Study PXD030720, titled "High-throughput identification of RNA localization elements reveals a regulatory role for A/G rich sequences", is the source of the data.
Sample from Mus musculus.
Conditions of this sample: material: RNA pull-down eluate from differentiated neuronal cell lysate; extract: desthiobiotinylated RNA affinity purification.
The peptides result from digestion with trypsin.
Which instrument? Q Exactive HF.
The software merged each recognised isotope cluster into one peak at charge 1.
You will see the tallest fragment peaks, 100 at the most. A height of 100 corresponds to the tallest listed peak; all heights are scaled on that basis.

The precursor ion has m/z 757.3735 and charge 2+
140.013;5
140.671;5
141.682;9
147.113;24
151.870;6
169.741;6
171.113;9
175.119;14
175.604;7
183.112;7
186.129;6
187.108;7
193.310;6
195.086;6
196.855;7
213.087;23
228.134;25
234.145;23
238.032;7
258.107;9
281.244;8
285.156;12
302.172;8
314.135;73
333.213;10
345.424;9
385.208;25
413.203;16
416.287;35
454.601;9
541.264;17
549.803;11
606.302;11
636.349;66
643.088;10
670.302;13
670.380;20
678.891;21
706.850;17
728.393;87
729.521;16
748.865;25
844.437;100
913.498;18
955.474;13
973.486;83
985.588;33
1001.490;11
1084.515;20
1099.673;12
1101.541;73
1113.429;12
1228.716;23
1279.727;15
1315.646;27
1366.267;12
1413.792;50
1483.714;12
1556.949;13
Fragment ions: 147.113: y1, 171.113: a2, 213.087: int PD, 228.134: int VQ, 258.107: int QE, 314.135: b3, 385.208: a4, 413.203: b4, 416.287: y4, 541.264: b5, 670.302: b6, 706.850: y13++, 748.865: prec-NH3++, 844.437: y8, 955.474: y9-H2O, 973.486: y9, 1084.515: y10-NH3, 1101.541: y10, 1315.646: y12
Assignment: TPDVQESPEDLGVK
Assignment confidence: 99%
Modified residues: none | Calculated mass: 1512.7308 Da | Error: +1.1 ppm | Explained intensity: 50% | Cleavages seen: 8 of 13 | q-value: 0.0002 | Taxon: Mus musculus